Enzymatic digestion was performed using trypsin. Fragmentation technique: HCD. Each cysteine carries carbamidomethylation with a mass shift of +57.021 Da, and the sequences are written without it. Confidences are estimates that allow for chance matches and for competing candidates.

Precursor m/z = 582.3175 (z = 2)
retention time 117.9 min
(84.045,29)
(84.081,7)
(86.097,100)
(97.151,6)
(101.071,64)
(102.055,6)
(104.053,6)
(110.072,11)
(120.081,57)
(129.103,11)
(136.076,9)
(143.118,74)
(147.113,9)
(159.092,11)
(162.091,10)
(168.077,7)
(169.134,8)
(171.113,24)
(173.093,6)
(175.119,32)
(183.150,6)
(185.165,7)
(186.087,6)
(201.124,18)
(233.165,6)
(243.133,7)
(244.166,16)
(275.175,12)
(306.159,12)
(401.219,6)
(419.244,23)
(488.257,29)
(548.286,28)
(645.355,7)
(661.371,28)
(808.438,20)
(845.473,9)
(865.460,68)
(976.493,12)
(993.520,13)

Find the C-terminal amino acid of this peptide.
It is arginine (R).

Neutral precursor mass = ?
1162.620 Da, calculated as (m/z − 1.00728) × 2.

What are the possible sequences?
{"GLQGFLELMR": 0.99}

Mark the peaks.
mz,ion
84.045,Imm-E-H2O
86.097,Imm-L/I
101.071,Imm-Q
102.055,Imm-E
104.053,Imm-M
120.081,Imm-F
143.118,a2
171.113,b2
175.119,y1
186.087,int QG
243.133,int LE
306.159,y2
419.244,y3
488.257,y8-H2O^2
548.286,y4
661.371,y5
808.438,y6
865.460,y7
976.493,y8-NH3
993.520,y8

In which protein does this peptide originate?
Keratin, type II cytoskeletal 80 (Krt80, Q0VBK2), residues 208 to 217.

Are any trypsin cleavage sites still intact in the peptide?
Zero missed sites.